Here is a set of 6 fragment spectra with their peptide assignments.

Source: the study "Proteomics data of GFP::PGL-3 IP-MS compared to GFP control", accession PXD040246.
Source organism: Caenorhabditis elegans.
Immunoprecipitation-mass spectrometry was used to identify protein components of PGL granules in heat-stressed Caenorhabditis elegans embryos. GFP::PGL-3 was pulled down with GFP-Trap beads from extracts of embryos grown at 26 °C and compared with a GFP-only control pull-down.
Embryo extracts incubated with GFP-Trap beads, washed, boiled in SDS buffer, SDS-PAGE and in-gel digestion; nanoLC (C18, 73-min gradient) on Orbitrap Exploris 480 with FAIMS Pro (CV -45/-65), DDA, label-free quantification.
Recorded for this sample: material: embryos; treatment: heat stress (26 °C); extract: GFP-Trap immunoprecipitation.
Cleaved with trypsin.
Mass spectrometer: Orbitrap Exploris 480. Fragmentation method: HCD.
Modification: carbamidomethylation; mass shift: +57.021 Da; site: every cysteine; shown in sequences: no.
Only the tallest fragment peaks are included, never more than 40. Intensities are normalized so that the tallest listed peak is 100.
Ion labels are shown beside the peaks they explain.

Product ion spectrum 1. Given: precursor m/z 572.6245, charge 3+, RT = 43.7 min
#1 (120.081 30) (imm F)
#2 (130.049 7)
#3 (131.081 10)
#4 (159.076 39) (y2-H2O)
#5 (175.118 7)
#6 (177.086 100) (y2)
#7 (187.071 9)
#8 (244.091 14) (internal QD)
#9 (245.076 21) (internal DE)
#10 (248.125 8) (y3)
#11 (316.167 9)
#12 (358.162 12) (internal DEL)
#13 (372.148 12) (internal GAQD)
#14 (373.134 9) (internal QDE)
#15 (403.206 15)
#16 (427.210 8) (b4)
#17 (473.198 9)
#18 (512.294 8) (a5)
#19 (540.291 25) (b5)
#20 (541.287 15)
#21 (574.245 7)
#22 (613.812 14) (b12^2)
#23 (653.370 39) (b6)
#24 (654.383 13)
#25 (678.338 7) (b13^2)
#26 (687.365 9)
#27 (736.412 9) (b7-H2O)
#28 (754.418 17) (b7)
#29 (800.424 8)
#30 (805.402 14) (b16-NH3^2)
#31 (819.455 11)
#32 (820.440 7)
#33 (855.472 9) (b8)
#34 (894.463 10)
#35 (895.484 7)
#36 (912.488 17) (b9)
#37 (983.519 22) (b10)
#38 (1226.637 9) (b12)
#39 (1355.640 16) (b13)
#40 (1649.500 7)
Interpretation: AFAHLITTGAQDELASA (99%)

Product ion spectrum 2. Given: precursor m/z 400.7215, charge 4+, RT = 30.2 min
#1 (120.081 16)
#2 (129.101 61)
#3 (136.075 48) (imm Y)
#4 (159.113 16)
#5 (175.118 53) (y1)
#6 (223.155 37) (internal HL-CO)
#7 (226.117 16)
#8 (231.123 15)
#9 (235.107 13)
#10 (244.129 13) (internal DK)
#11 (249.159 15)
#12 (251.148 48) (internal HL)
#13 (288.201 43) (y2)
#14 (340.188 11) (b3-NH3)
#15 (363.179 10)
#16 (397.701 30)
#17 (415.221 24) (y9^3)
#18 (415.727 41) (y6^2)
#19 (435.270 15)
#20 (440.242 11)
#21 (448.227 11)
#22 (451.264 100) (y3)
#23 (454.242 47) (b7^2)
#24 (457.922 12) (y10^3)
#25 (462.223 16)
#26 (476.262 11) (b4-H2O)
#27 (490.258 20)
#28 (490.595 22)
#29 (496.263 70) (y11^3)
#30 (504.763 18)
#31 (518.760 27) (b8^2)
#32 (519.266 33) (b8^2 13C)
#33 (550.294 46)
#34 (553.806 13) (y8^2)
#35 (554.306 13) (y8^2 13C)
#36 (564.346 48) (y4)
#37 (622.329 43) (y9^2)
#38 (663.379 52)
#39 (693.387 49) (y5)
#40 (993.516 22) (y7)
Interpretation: LDKHLYHELYLR (99%)

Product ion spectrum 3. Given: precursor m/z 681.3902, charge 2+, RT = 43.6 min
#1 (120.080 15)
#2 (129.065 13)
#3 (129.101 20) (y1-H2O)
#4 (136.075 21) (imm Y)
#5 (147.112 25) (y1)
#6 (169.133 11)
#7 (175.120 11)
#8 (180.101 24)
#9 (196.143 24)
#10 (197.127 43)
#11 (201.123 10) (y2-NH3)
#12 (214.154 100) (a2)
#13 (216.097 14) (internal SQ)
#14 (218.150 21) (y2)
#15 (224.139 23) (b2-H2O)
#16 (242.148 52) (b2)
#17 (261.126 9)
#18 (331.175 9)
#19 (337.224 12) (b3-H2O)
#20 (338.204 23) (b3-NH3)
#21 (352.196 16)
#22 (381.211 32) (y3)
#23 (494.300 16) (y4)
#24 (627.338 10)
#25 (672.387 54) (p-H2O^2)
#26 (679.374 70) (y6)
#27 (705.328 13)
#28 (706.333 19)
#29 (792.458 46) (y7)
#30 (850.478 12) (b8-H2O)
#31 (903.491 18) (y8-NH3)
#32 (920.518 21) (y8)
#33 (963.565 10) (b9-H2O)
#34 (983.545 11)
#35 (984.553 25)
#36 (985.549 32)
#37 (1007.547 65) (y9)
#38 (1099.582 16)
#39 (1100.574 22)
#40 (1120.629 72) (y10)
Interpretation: QILSQIGQIYAK (99%)

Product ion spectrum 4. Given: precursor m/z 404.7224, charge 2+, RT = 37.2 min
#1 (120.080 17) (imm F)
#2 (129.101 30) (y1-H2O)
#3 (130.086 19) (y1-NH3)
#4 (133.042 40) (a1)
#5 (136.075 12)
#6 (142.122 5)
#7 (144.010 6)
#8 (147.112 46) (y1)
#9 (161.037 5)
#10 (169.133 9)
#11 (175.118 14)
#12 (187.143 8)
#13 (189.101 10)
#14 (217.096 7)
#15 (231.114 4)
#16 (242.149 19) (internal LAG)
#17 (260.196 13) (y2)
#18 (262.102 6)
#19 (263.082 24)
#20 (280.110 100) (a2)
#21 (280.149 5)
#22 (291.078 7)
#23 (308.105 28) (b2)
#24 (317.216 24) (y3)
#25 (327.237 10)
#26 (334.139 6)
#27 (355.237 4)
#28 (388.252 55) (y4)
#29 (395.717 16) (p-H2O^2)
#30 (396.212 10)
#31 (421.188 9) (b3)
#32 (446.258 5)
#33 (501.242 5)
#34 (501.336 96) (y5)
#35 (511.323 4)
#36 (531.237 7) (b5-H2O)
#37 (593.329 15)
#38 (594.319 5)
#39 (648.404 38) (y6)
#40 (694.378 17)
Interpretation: CFLAGLK (99%)

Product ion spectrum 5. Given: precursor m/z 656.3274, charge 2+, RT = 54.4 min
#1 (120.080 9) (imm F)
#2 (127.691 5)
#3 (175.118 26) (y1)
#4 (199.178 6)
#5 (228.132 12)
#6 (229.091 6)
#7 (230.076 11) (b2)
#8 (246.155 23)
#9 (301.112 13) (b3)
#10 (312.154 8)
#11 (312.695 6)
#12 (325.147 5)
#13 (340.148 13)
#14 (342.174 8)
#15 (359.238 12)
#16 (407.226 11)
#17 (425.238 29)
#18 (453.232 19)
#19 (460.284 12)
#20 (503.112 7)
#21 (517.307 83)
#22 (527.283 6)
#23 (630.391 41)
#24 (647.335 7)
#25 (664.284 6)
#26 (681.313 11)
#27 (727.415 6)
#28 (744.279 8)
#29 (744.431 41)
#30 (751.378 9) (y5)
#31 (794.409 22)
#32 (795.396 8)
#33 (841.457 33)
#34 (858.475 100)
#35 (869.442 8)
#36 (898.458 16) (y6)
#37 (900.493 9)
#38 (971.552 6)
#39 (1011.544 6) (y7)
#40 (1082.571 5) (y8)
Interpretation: NDALFWYNLR (90%)

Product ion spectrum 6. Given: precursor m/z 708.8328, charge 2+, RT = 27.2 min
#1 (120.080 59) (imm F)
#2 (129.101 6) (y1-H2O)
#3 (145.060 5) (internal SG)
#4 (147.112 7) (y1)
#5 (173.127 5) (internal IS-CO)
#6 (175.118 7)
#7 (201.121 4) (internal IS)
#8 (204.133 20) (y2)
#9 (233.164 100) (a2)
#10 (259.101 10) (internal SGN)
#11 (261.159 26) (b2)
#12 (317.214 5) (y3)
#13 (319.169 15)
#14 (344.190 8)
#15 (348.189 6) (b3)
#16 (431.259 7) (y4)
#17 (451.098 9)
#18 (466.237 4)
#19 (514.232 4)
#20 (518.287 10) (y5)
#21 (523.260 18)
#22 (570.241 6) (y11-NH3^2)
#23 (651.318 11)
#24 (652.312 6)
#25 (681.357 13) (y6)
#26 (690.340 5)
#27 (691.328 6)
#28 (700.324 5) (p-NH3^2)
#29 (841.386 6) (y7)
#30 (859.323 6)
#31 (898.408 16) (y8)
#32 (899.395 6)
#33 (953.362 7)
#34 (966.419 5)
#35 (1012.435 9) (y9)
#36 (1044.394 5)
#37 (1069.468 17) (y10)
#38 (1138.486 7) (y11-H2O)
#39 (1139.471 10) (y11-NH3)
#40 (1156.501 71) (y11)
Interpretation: FISGNGCYSNIGK (99%)